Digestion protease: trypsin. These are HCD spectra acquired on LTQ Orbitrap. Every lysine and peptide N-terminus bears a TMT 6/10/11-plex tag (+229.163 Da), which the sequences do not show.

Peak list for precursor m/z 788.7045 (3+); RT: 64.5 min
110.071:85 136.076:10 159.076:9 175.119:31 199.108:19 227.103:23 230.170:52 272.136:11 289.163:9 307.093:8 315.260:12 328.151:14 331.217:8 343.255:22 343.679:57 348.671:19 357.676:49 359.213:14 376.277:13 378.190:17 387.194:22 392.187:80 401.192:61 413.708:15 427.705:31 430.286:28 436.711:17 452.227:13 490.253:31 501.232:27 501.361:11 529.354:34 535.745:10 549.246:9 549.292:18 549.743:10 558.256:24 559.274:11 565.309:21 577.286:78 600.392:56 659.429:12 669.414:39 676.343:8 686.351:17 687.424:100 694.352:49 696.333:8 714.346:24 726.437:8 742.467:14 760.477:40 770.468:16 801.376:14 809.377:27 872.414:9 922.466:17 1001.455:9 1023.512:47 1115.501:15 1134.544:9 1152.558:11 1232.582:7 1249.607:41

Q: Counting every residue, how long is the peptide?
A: Number of residues: 18.

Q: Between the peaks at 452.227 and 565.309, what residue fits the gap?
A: The separation is 113.082, consistent with leucine or isoleucine (L/I) at residue mass 113.084.

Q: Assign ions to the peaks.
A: 175.119 y1 +R, 289.163 y2 +N, 452.227 y3 +Y, 565.309 y4 +I, 694.352 y5 +E, 809.377 y6 +D, 922.466 y7 +L, 1023.512 y8 +T, 1152.558 y9 +E, 1249.607 y10 +P, 359.213 b1 +E, 490.253 b2 +M, 577.286 b3 +S, 714.346 b4 +H, 357.676 b4^2+, 801.376 b5 +S, 401.192 b5^2+, 872.414 b6 +A, 436.711 b6^2+, 1001.455 b7 +E, 501.232 b7^2+, 1115.501 b8 +N, 558.256 b8^2+, 272.136 y2-17, 676.343 y5-18, 1134.544 y9-18, 1232.582 y10-17, 559.274 b3-18, 696.333 b4-18, 348.671 b4-18^2+, 392.187 b5-18^2+, 427.705 b6-18^2+, 549.246 b8-18^2+, 549.743 b8-17^2+, 331.217 a1, 549.292 a3, 686.351 a4, 159.076 int(SA), 199.108 int(PE-28), 227.103 int(PE), 328.151 int(PET), 110.071 immonium H, 136.076 immonium Y, 230.170 cleaved tag

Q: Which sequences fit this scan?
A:
#1 EMSHSAENPETLDEIYNR (0.99)

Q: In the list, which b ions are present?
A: b1, b2, b3, b4, b5, b6, b7 and b8.